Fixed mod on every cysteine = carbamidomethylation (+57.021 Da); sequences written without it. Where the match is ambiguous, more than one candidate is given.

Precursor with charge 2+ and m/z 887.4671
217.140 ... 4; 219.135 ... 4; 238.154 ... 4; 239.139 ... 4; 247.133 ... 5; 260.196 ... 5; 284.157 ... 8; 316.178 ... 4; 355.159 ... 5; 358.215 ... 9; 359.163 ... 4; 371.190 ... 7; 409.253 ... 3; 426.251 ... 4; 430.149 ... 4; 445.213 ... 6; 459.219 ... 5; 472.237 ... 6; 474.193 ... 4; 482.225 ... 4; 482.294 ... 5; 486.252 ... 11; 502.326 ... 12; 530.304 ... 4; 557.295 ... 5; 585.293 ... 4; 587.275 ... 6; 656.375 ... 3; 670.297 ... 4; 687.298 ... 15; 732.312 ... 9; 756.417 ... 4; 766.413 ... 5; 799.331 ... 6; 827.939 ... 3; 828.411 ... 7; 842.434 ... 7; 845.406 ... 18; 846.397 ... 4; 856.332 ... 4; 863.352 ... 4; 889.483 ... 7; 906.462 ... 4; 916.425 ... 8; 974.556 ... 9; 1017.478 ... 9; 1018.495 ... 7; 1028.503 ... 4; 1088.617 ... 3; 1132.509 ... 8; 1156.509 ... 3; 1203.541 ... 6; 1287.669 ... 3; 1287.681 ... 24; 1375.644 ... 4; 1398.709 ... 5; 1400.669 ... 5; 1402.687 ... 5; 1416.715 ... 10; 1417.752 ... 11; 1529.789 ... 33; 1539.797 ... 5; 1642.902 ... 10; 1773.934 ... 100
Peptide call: MLLEAENDKEVEILK
Certainty: 99%
Modified residues: none
Calculated monoisotopic mass: 1772.9230 Da
Mass error: -1.9 ppm
Explained intensity: 47%
Bond coverage: 8 of 14
Observed mass: 1772.920 Da
Residues whose order the peaks leave open: A5-D8, K9-E10, E12-I13, L14-K15
Matched peaks: 260.20 (y2 +LK); 502.33 (y4 +EI); 1287.68 (y11); 1416.72 (y12 +E); 1529.79 (y13 +L); 1642.90 (y14 +L); 358.22 (b3 +MLL); 916.43 (b8); 587.28 (b10^2+ +KE); 1398.71 (y12-H2O); 1156.51 (b10-NH3); 217.14 (a2); 1773.93 (prec); 472.24 (internal DKEV); 486.25 (internal KEVE)

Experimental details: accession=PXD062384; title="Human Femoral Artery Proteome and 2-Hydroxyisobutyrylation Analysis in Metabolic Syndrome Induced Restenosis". The sample originates from Homo sapiens. Proteolysis: trypsin. Spectra from timsTOF Pro. Peaks come from MaxQuant's processed lists, in which most multiply charged fragments are given as 1+.